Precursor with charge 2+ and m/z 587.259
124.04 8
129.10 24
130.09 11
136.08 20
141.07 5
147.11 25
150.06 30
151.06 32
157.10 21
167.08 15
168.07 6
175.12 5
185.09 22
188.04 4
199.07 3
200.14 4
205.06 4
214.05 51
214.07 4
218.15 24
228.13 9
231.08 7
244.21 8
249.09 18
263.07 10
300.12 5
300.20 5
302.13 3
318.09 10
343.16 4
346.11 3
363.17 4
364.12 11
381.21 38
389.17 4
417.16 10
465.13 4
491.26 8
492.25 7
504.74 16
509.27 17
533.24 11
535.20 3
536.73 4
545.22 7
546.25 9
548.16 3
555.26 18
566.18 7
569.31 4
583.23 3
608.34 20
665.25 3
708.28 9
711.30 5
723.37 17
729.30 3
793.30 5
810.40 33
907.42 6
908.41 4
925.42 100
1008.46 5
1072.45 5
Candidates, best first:
1. TM(ox)DSDVQYAK (0.99)
Mods: oxidation on M2 | Chemical formula: C48H76N12O20S | Explained intensity: 68% | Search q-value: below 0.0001 | Organism: Entamoeba histolytica | Order taken from the database: none
What each peak is: 925.42 y(8)+, 381.21 y(3)+, 810.40 y(7)+, 147.11 y(1)+, 129.10 y(1)-H2O+, 218.15 y(2)+, 185.09 b(2)-CH4SO+, 608.34 y(5)+, 136.08 Y immonium, 249.09 b(2)+, 555.26 precursor-CH4SO++, 509.27 y(4)+, 723.37 y(6)+, 504.74 y(9)-CH4SO++, 130.09 y(1)-NH3+, 364.12 b(3)+, 318.09 internal DSD, 417.16 internal DSDV, 263.07 internal M(ox)D, 228.13 internal VQ, 491.26 y(4)-H2O+, 492.25 y(4)-NH3+, 231.08 b(2)-H2O+, 566.18 b(5)+, 907.42 y(8)-H2O+, 1072.45 y(9)+, 300.12 b(3)-CH4SO+, 793.30 b(7)+, 1008.46 y(9)-CH4SO+, 363.17 internal QYA, 343.16 internal DVQ, 908.41 y(8)-NH3+, 536.73 y(9)++, 465.13 internal M(ox)DSD, 200.14 y(2)-H2O+, 729.30 b(7)-CH4SO+, 548.16 b(5)-H2O+, 665.25 b(6)+, 346.11 b(3)-H2O+, 302.13 internal SDV

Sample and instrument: This one is from Entamoeba histolytica HM-1:IMSS. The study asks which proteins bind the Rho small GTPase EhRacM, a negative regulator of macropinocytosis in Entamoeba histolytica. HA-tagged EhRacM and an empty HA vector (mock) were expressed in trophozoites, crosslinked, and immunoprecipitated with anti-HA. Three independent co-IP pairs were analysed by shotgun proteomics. The sample: strain: HM-1:IMSS; material: trophozoites; genotype: empty vector (pEhEx-HA mock); treatment: DSP crosslinking; medium: BIS medium; extract: anti-HA co-immunoprecipitation eluate. The sample was digested using trypsin. Instrument of acquisition: Orbitrap Fusion Lumos.